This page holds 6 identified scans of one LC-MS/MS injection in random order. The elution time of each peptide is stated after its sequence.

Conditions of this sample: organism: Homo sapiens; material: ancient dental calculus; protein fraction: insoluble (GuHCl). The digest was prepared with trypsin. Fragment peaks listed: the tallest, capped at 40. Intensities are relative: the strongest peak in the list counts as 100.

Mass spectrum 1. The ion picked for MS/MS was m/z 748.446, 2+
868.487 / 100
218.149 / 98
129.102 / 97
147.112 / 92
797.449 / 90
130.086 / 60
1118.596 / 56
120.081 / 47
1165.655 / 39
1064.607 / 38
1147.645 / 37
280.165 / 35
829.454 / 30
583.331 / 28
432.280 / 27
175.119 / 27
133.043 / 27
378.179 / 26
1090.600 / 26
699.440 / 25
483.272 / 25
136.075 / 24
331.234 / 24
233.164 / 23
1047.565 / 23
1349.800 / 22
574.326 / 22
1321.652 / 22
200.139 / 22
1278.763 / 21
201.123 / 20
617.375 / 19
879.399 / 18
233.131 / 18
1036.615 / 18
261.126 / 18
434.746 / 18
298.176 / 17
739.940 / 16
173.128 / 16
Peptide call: RLGELIDAPVTLAK (confidence 99%)
Peak labels: 147.112 is y1 | 218.149 is y2 | 331.234 is y3 | 432.280 is y4 | 699.440 is y7 | 797.449 is b7 | 868.487 is b8 | 434.746 is b8^2 | 483.272 is b9^2 | 1064.607 is b10 | 1165.655 is b11 | 583.331 is b11^2 | 129.102 is y1-18 | 130.086 is y1-17 | 200.139 is y2-18 | 201.123 is y2-17 | 1147.645 is b11-18 | 574.326 is b11-18^2 | 1036.615 is a10 | 280.165 is internal PVT-18 | 298.176 is internal PVT
Retention time: 35.3 min

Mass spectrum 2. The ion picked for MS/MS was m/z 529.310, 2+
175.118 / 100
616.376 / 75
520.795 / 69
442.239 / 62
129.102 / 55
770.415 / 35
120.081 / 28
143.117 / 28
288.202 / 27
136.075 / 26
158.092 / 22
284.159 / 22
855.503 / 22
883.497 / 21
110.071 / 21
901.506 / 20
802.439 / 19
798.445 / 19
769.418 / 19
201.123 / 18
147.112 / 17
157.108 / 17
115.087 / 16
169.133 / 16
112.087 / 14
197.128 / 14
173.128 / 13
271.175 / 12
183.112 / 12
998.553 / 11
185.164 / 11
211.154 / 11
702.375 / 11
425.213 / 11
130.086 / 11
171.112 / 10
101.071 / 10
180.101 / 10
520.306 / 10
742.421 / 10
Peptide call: RVADLGSALR (confidence 99%)
Peak labels: 175.118 is y1 | 288.202 is y2 | 616.376 is y6 | 802.439 is y8 | 901.506 is y9 | 442.239 is b4 | 770.415 is b8 | 883.497 is b9 | 157.108 is y1-18 | 158.092 is y1-17 | 271.175 is y2-17 | 425.213 is b4-17 | 742.421 is a8 | 855.503 is a9 | 520.306 is prec-18^2 | 520.795 is prec-17^2 | 143.117 is internal VA-28 | 171.112 is internal VA | 112.087 is imm R-17
Retention time: 18.1 min

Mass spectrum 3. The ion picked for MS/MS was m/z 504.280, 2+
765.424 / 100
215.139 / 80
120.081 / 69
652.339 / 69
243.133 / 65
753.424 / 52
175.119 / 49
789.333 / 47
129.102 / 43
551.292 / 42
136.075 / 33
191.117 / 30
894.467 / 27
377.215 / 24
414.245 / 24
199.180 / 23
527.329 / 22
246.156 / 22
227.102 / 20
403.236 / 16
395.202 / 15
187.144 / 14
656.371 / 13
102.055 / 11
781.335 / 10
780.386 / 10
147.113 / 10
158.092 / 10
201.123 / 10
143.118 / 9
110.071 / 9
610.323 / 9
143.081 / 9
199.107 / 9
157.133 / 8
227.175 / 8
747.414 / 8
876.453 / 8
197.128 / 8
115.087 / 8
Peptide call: LELTGVGYR (confidence 99%)
Peak labels: 175.119 is y1 | 395.202 is y3 | 551.292 is y5 | 652.339 is y6 | 765.424 is y7 | 894.467 is y8 | 243.133 is b2 | 158.092 is y1-17 | 747.414 is y7-18 | 876.453 is y8-18 | 215.139 is a2 | 102.055 is imm E | 136.075 is imm Y
Retention time: 28.0 min

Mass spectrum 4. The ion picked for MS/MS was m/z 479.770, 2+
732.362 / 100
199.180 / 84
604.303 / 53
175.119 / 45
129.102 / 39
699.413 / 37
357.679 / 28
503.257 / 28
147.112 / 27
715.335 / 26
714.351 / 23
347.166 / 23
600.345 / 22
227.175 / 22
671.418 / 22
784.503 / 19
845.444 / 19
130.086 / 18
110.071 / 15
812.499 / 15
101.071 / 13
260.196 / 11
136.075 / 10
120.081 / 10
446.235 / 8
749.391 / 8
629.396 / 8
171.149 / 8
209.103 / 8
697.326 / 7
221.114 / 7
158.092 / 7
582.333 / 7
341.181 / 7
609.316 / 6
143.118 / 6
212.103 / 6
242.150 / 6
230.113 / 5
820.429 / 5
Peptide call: IIQTGVGDR (confidence 99%)
Peak labels: 175.119 is y1 | 347.166 is y3 | 446.235 is y4 | 503.257 is y5 | 604.303 is y6 | 732.362 is y7 | 845.444 is y8 | 227.175 is b2 | 158.092 is y1-17 | 714.351 is y7-18 | 715.335 is y7-17 | 357.679 is y7-18^2 | 199.180 is a2 | 212.103 is internal QT-18 | 230.113 is internal QT | 242.150 is internal IQ | 101.071 is imm Q
Retention time: 12.5 min

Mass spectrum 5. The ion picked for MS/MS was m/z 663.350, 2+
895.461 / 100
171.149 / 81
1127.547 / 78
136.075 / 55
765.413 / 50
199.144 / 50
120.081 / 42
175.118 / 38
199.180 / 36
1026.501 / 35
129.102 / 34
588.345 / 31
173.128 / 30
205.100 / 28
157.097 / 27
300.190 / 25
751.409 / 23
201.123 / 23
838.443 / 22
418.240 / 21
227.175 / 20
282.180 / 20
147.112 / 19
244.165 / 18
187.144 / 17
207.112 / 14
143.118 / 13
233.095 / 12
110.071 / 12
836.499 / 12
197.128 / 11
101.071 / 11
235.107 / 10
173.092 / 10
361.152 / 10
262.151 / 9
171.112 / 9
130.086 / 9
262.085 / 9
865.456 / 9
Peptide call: VVTMGSYGIGVSR (confidence 99%)
Peak labels: 175.118 is y1 | 262.151 is y2 | 418.240 is y4 | 588.345 is y6 | 751.409 is y7 | 838.443 is y8 | 895.461 is y9 | 1026.501 is y10 | 1127.547 is y11 | 199.144 is b2 | 300.190 is b3 | 282.180 is b3-18 | 171.149 is a2 | 129.102 is internal GV-28 | 143.118 is internal GI-28 | 157.097 is internal GV | 171.112 is internal GI | 173.128 is internal VT-28 | 201.123 is internal VT | 205.100 is internal TM-28 | 233.095 is internal TM | 136.075 is imm Y
Retention time: 31.5 min

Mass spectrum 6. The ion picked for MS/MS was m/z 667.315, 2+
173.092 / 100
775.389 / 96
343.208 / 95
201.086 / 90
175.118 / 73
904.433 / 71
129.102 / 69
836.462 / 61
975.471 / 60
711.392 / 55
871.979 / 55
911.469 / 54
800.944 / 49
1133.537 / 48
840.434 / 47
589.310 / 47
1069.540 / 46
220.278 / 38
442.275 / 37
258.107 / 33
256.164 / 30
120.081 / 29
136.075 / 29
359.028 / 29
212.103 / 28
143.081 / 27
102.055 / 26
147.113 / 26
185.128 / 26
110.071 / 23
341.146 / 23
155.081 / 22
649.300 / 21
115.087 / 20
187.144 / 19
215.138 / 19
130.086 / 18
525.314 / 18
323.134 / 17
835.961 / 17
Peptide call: AEGTAEWM(+15.99)VPAR (confidence 99%)
Peak labels: 175.118 is y1 | 343.208 is y3 | 442.275 is y4 | 589.310 is y5 | 775.389 is y6 | 904.433 is y7 | 975.471 is y8 | 1133.537 is y10 | 201.086 is b2 | 258.107 is b3 | 525.314 is y5-64 | 711.392 is y6-64 | 840.434 is y7-64 | 911.469 is y8-64 | 1069.540 is y10-64 | 341.146 is b4-18 | 173.092 is a2 | 102.055 is imm E
Retention time: 25.1 min